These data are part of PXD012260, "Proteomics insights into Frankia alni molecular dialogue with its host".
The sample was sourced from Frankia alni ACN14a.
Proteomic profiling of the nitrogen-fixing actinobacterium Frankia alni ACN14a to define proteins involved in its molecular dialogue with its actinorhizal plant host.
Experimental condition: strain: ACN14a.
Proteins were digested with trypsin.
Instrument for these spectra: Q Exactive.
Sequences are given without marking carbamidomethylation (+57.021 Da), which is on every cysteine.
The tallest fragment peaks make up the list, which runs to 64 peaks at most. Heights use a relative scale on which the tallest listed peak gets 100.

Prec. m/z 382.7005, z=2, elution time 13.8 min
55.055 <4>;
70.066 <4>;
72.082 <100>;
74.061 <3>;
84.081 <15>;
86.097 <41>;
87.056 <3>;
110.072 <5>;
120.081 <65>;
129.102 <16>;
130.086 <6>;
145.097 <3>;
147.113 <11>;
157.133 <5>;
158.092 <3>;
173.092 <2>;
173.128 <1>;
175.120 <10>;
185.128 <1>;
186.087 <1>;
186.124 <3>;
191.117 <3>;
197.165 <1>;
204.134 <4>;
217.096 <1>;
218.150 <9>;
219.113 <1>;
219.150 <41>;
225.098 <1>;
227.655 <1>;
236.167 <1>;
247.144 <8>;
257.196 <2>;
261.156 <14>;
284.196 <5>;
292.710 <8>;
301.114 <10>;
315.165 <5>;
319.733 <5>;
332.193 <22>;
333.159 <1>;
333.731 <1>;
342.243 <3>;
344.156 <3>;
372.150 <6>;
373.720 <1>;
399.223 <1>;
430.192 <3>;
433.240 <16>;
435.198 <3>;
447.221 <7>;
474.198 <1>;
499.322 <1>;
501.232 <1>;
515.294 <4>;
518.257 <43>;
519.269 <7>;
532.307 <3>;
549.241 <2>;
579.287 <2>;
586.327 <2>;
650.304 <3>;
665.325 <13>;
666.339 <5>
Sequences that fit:
* VFADNAK | confident
Modified residues: none
Molecular formula: C34H53N9O11
Matched intensity: 68%
Protein: enoyl-CoA hydratase (echA, Q0RDG2)
Location: 119-125
Species: Frankia alni
Precursor neutral mass: 763.386 Da
Peak annotations: 147.113 = y1, 218.150 = y2, 332.193 = y3, 447.221 = y4, 518.257 = y5, 665.325 = y6, 247.144 = b2, 129.102 = y1-H2O, 130.086 = y1-NH3, 315.165 = y3-NH3, 430.192 = y4-NH3, 501.232 = y5-NH3, 219.150 = a2, 158.092 = NA-CO internal, 186.087 = NA internal, 191.117 = FA-CO internal, 219.113 = FA internal, 301.114 = ADN internal, 372.150 = ADNA internal, 72.082 = imm. V, 84.081 = imm. K-NH3, 87.056 = imm. N, 120.081 = imm. F